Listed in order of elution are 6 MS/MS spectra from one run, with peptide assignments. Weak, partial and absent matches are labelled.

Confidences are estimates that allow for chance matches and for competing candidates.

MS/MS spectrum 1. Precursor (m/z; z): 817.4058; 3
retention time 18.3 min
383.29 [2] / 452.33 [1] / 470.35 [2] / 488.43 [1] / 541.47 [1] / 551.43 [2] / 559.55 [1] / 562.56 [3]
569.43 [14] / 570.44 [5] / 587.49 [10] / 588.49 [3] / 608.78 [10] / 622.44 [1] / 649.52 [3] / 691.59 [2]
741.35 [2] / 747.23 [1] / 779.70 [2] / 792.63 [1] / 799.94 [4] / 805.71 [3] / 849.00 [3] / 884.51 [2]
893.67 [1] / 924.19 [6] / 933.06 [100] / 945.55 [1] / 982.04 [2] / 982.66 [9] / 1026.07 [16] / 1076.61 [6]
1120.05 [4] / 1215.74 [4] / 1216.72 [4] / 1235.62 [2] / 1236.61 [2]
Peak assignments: b5-H2O (470.35), y3 (562.56), b6-H2O (569.43), b6-H2O 13C (570.44), b6 (587.49), b6 13C (588.49), y9²⁺ (608.78), b16²⁺ (779.70), y20²⁺ (1120.05), y9 (1215.74), y9 13C (1216.72)
Proposed peptide: DPSTSVPASGAHQPPQTTEGEK[TMT6plex] - fairly high
Source protein: Serine/threonine-protein phosphatase 6 regulatory subunit 1 (PPP6R1, Q9UPN7)
Protein's organism: Homo sapiens
Measured neutral mass: 2449.196 Da

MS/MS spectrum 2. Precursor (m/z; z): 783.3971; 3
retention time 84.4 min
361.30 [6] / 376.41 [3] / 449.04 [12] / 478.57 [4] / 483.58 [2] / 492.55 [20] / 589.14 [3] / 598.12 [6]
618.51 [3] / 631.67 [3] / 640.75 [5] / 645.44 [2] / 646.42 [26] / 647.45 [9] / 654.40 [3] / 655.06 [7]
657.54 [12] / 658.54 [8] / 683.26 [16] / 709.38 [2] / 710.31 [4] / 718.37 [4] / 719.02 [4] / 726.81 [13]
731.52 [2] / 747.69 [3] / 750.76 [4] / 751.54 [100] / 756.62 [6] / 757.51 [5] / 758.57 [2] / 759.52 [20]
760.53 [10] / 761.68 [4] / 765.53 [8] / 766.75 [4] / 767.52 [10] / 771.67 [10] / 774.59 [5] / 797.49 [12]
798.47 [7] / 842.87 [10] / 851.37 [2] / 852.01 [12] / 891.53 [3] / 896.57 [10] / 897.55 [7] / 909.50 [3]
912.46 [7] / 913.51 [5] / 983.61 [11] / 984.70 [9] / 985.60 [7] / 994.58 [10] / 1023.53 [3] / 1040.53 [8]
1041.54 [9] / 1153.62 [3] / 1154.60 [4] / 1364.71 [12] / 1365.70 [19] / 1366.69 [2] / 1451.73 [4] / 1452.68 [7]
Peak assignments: y3 (361.30), b6²⁺ (449.04), b7²⁺ (492.55), b9²⁺ (598.12), b10-H2O²⁺ (645.44), b4 (646.42), b4 13C (647.45), b10²⁺ (654.40), y12²⁺ (683.26), y6 (710.31), y13²⁺ (726.81), a5 (731.52), b5 (759.52), b5 13C (760.53), y7 (797.49), y7 13C (798.47), b6 (896.57), b6 13C (897.55), y8 (912.46), b7 (983.61), y9-NH3 (1023.53), y9 (1040.53), y10 (1153.62), y12 (1364.71), y13 (1451.73)
Proposed peptide: [TMT6plex]-SLSEIHSPNIQDSSFDSVR selected as M+1 - fairly high
Source protein: Shugoshin 2 (SGO2, Q562F6)
Protein's organism: Homo sapiens
Measured neutral mass: 2347.169 Da (M+1 peak)

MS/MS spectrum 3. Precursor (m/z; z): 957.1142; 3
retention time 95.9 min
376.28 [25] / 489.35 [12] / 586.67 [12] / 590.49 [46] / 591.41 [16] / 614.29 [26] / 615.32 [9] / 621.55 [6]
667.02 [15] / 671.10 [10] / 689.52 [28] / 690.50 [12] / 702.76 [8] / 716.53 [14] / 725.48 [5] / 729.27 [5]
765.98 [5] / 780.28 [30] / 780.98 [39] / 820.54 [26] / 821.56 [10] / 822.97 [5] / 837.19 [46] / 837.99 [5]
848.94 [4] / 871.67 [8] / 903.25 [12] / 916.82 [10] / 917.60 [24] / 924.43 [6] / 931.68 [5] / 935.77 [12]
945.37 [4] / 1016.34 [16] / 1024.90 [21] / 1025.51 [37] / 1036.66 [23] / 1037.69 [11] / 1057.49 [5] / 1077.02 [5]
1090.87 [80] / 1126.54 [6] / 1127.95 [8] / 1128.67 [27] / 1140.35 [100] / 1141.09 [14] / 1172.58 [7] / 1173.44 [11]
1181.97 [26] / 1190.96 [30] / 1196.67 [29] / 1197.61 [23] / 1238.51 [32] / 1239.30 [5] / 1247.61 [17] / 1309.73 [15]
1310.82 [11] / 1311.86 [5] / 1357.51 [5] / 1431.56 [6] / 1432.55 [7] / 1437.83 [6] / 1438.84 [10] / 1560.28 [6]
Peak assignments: y1 (376.28), y2 (489.35), b8²⁺ (586.67), y3 (590.49), y3 13C (591.41), b3 (614.29), b3 13C (615.32), b9²⁺ (667.02), y4 (689.52), y4 13C (690.50), b10²⁺ (716.53), b11²⁺ (780.28), y5 (820.54), y5 13C (821.56), b12²⁺ (837.19), y12²⁺ (848.94), b13²⁺ (916.82), y6-H2O (931.68), b15²⁺ (1024.90), y7 (1036.66), y7 13C (1037.69), b7 (1057.49), b16²⁺ (1090.87), y17²⁺ (1127.95), b17²⁺ (1140.35), b8 (1172.58), b18-NH3²⁺ or b18-H2O²⁺ (1181.97), b18²⁺ (1190.96), y8 (1196.67), y8 13C (1197.61), b19-H2O²⁺ or b19-NH3²⁺ (1238.51), y9 (1309.73), y9 13C (1310.82), b10 (1431.56), y10 (1437.83)
Proposed peptide: [TMT6plex]-C[Carbamidomethyl]SHPC[Carbamidomethyl]GEDC[Carbamidomethyl]VQLC[Carbamidomethyl]SEMVTIK[TMT6plex] selected as M+1 - high
Source protein: NFX1-type zinc finger-containing protein 1 (ZNFX1, Q9P2E3)
Protein's organism: Homo sapiens
Measured neutral mass: 2868.321 Da (M+1 peak)

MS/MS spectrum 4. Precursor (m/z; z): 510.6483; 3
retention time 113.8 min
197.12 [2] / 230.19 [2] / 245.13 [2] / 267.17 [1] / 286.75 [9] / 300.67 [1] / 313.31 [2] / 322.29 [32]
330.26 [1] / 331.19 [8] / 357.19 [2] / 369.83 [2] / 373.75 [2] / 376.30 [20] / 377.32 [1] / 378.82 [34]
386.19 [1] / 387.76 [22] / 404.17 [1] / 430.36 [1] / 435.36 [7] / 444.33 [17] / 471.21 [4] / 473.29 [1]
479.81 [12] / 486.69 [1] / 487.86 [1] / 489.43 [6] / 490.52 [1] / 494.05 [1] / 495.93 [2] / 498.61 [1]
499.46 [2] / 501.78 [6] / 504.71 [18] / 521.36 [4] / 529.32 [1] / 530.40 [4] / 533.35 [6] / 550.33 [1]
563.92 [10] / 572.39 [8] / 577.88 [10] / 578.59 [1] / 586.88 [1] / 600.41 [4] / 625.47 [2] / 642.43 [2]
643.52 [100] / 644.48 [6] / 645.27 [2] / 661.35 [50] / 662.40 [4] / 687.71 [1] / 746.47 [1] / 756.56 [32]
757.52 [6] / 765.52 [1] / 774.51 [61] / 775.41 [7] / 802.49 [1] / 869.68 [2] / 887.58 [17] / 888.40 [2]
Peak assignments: -
Proposed peptide: no peptide assigned
Measured neutral mass: 1528.923 Da

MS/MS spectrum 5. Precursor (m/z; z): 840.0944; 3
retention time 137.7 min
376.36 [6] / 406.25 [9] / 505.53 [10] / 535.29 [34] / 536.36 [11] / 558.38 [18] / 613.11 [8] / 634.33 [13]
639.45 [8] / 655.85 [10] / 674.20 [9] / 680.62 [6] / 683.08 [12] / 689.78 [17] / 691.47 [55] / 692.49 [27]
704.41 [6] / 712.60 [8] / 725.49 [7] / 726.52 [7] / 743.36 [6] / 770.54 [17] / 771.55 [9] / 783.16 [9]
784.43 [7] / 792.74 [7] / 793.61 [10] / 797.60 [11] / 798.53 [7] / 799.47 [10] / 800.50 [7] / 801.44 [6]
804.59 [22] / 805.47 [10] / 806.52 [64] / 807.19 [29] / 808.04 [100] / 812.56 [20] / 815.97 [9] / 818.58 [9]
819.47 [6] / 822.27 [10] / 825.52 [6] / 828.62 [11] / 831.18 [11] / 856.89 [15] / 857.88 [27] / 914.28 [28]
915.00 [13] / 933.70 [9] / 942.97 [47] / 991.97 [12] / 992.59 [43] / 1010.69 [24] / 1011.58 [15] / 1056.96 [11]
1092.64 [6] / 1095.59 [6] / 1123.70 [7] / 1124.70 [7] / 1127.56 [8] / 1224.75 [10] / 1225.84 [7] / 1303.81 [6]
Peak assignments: y3 (406.25), y4 (535.29), y4 13C (536.36), b3 (558.38), b11²⁺ (613.11), y5 (634.33), y6 (691.47), y6 13C (692.49), b5 (726.52), b6 (797.60), b16²⁺ (914.28), b17-H2O²⁺ or y8 (933.70), b17²⁺ (942.97), b18²⁺ (991.97), b9 (1010.69), b9 13C (1011.58), b19²⁺ (1056.96), b10 (1123.70), b11 (1224.75), b11 13C (1225.84)
Proposed peptide: [TMT6plex]-LSQPAAGGVLTC[Carbamidomethyl]EAELGVEAC[Carbamidomethyl]R selected as M+1 - high
Source protein: Mitotic checkpoint serine/threonine-protein kinase BUB1 (BUB1, O43683)
Protein's organism: Homo sapiens
Measured neutral mass: 2517.261 Da (M+1 peak)

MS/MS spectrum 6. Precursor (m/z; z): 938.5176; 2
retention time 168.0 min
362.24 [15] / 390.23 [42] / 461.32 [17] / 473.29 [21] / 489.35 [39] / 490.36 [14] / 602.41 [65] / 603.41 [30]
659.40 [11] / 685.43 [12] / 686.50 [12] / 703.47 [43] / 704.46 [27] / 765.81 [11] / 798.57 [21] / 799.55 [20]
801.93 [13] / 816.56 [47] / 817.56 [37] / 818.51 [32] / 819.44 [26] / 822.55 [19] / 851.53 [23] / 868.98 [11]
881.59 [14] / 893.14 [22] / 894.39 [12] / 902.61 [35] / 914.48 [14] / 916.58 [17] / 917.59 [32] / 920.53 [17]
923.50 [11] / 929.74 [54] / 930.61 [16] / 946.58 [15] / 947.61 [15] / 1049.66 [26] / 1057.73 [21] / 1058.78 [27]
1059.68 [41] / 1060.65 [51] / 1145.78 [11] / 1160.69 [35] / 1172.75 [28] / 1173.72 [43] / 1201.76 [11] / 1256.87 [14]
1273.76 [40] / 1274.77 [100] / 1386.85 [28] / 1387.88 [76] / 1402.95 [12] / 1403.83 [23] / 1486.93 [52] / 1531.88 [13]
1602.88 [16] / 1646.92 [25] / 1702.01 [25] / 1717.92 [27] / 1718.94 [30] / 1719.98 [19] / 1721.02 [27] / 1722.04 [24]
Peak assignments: a1 (362.24), b1 (390.23), a2 (461.32), b2 (489.35), b2 13C (490.36), b3 (602.41), y5 (603.41), b4-H2O (685.43), b4 (703.47), b5-H2O (798.57), b5 (816.56), y7 (819.44), y8 (947.61), b7 (1057.73), y9 (1060.65), y10 (1173.72), b9 (1273.76), y11 (1274.77), y12 (1387.88), b10 (1402.95), y13 (1486.93), b11 (1531.88), b12 (1602.88), b13 (1702.01)
Proposed peptide: [TMT6plex]-C[Carbamidomethyl]VLTLLQSEEQ[Deamidated]AVR - medium / [TMT6plex]-C[Carbamidomethyl]VLTLLQ[Deamidated]SEEQAVR - very low
Source protein: tRNA (32-2'-O)-methyltransferase regulator THADA (THADA, Q6YHU6)
Protein's organism: Homo sapiens
Measured neutral mass: 1875.021 Da

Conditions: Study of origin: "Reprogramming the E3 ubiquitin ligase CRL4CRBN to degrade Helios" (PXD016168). The sample comes from Homo sapiens. Experimental condition: run type: fraction series; strain: Jurkat; material: cells; health: T-cell acute lymphoblastic leukemia cell line; time: 4 hours; tmt channels: vehicle (DMSO) x3, ALV1 1 µM, ALV2 1 µM; fraction: 11. Proteins were subjected to digestion with trypsin. Run on Orbitrap Fusion Lumos, fragmented with CID. MS2 resolution: low (0.5 m/z tolerance).